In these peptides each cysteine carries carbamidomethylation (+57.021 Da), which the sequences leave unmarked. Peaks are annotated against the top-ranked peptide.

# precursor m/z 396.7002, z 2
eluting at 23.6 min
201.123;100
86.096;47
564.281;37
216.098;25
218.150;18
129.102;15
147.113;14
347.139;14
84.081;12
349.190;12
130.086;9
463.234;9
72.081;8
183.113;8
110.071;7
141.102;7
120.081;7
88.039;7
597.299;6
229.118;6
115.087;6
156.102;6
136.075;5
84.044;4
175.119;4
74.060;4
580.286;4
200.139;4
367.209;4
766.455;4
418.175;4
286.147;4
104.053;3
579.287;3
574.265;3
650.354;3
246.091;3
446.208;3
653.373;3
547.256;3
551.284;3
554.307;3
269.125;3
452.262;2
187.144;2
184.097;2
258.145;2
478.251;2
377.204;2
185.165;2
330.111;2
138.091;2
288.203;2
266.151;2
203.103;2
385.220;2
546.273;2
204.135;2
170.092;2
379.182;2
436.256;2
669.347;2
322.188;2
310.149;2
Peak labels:
m/z 74.06: T immonium
m/z 84.08: K-NH3 immonium
m/z 86.10: L/I immonium
m/z 88.04: a1+
m/z 104.05: M immonium
m/z 129.10: y1-H2O+
m/z 130.09: y1-NH3+
m/z 147.11: y1+
m/z 200.14: y2-H2O+
m/z 201.12: a2+
m/z 216.10: int TN
m/z 218.15: y2+
m/z 229.12: b2+
m/z 246.09: int NM
m/z 347.14: int TNM
m/z 349.19: y3+
m/z 418.18: int TNMA
m/z 446.21: y4-NH3+
m/z 463.23: y4+
m/z 546.27: y5-H2O+
m/z 547.26: y5-NH3+
m/z 564.28: y5+
Matches:
- DLTNMAK, probability 99%
Precursor error: +1.4 ppm | Explained intensity: 70% | Observed mass: 791.386 Da | Order not shown by the fragments: D1-L2

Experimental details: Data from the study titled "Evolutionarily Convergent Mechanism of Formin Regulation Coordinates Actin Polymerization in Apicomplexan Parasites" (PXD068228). The origin of the sample is Toxoplasma gondii ME49. The sample: strain: ME49; extract: in-gel tryptic digest. Proteins were subjected to digestion with trypsin. Acquired on Orbitrap Eclipse.